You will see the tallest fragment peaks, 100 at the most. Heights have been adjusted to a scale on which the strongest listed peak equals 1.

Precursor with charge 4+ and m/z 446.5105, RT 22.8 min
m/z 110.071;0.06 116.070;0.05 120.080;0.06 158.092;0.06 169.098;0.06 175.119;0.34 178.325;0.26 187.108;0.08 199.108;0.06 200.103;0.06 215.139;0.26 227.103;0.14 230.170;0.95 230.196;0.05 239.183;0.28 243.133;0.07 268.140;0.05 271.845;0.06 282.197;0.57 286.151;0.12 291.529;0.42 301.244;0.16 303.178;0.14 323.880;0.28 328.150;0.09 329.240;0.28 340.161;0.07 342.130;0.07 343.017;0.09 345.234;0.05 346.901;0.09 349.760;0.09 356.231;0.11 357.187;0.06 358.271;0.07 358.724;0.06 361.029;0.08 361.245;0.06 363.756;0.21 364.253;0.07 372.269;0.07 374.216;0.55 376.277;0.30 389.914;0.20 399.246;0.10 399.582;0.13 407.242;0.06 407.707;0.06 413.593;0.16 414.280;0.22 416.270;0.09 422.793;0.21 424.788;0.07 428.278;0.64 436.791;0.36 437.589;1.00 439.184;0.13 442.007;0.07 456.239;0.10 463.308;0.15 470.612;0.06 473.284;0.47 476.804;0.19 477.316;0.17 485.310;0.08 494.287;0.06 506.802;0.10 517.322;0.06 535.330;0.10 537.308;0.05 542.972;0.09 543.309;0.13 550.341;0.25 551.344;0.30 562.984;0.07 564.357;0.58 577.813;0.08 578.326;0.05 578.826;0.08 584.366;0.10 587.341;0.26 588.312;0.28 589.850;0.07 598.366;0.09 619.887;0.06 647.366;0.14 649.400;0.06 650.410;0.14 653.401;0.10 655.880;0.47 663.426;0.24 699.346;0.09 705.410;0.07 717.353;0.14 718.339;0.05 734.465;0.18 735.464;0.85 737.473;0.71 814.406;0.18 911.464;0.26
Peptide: (tmt)-RK(tmt)EPPEDVAQR
ID confidence: firm, 99%
Precursor error: -1.4 ppm
Explained intensity: 49%
Cleavages seen: 9 of 10
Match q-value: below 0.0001
Protein: tRNA (guanine(26)-N(2))-dimethyltransferase (TRMT1, Q9NXH9)
Taxon: Homo sapiens
Measured neutral mass: 1782.013 Da
Peak assignments: 158.092 y1-NH3, 175.119 y1, 199.108 EP-CO internal, 200.103 AQ internal, 227.103 EP internal, 230.170 tag ion, 286.151 y2-NH3, 291.529 b3+++, 303.178 y2, 323.880 b4+++, 342.130 PED internal, 356.231 b5+++, 357.187 y3-NH3, 363.756 b2-NH3++, 372.269 b2++, 374.216 y3, 399.246 b6+++, 399.582 b6+++ iso1, 407.707 y7++, 428.278 b3-NH3++, 436.791 b3++, 437.589 b7+++, 439.184 PPED internal, 442.007 prec-H2O++++, 456.239 y8++, 470.612 b8+++, 473.284 y4, 476.804 b4-NH3++, 494.287 b9+++, 584.366 K(tmt)EP internal, 588.312 y5, 589.850 b6-NH3++, 598.366 b6++, 647.366 b7-NH3++, 655.880 b7++, 699.346 y6-H2O, 705.410 b8++, 717.353 y6, 814.406 y7, 911.464 y8

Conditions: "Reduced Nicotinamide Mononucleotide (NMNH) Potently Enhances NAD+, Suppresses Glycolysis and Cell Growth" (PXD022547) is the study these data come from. The sample comes from Homo sapiens. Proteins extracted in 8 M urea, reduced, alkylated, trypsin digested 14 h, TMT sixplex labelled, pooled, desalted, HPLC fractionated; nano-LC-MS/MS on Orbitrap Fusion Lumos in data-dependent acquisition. Recorded for this sample: material: cultured cells. Peptides were generated by digestion with trypsin. MS/MS on Orbitrap Fusion Lumos, fragmentation by HCD.